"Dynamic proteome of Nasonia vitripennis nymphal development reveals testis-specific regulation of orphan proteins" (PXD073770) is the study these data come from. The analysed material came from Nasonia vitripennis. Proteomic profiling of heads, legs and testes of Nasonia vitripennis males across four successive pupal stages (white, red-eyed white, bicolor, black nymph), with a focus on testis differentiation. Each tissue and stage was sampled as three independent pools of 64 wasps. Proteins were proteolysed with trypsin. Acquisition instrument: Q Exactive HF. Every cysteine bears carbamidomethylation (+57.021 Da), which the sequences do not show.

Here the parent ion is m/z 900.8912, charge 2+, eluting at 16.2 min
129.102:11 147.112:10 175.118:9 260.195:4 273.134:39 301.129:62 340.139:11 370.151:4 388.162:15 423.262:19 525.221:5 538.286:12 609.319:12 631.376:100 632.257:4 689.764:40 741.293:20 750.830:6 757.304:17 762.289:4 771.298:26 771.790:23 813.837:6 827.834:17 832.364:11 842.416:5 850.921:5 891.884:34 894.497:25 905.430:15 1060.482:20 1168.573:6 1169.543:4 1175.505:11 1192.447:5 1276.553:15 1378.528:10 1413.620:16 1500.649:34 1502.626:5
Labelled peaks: y1+ +K at 147.112, y2+ +I at 260.195, y3+ +Y at 423.262, y4+ +D at 538.286, y5+ +A at 609.319, y9+ at 1060.482, y10+ +D at 1175.505, y11+ +T at 1276.553, y12+ +H at 1413.620, y13+ +S at 1500.649, y13++ at 750.830, y14++ +Y at 832.364, b2+ +HY at 301.129, b3+ +S at 388.162, b4+ +H at 525.221, b6+ +TD at 741.293, b10+ at 1192.447, b11++ +A at 632.257, b12+ +D at 1378.528, b12++ at 689.764, b13++ +Y at 771.298, b14++ +I at 827.834, y1-H2O+ at 129.102, b3-H2O+ at 370.151, b13-H2O++ at 762.289, a2+ at 273.134, precursor-H2O++ at 891.884
Proposed sequence: HYSHTDCPGHADYIK
Conf.: near certain
Other possibilities: none found
Mods: only the fixed ones
Elemental formula: C78H109N23O25S
Mass error: -0.4 ppm
Share of listed intensity explained: 67%
Backbone bonds with an ion: 11 of 14
Measured neutral mass: 1799.768 Da
Order not fixed by the main ion series: C7-H10